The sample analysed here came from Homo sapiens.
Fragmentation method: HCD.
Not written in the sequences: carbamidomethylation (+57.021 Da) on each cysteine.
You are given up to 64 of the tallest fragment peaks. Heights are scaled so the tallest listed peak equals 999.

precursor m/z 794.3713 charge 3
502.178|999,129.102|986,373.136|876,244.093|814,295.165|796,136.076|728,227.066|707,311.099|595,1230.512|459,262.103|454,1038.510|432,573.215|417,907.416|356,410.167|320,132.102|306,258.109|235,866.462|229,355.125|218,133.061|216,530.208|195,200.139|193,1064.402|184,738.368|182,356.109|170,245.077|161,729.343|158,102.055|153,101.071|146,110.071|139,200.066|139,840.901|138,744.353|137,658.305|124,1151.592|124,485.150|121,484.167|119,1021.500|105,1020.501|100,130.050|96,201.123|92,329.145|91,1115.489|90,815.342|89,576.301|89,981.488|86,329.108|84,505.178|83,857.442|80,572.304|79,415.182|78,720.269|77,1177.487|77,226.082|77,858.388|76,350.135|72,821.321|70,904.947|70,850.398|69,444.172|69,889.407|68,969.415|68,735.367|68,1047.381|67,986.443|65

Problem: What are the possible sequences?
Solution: (+42.01)-SDQEAKPSTEDLGDKKEGEYI, almost certain

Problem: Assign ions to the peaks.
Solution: 132.102 (y1) | 295.165 (y2) | 738.368 (y6) | 866.462 (y7) | 981.488 (y8) | 1038.510 (y9) | 1151.592 (y10) | 576.301 (y10 2+) | 840.901 (y15 2+) | 904.947 (y16 2+) | 130.050 (b1) | 245.077 (b2) | 373.136 (b3) | 502.178 (b4) | 573.215 (b5) | 986.443 (b9) | 1115.489 (b10) | 1230.512 (b11) | 1020.501 (y9-H2O) | 227.066 (b2-H2O) | 355.125 (b3-H2O) | 356.109 (b3-NH3) | 484.167 (b4-H2O) | 485.150 (b4-NH3) | 969.415 (b9-NH3) | 102.055 (a1) | 200.139 (int. AK) | 244.093 (int. DQ) | 258.109 (int. QE) | 329.145 (int. QEA) | 350.135 (int. GEY) | 415.182 (int. PSTE) | 444.172 (int. DQEA) | 530.208 (int. PSTED) | 101.071 (imm. Q) | 136.076 (imm. Y) | 1021.500 (y9-H2O M+1)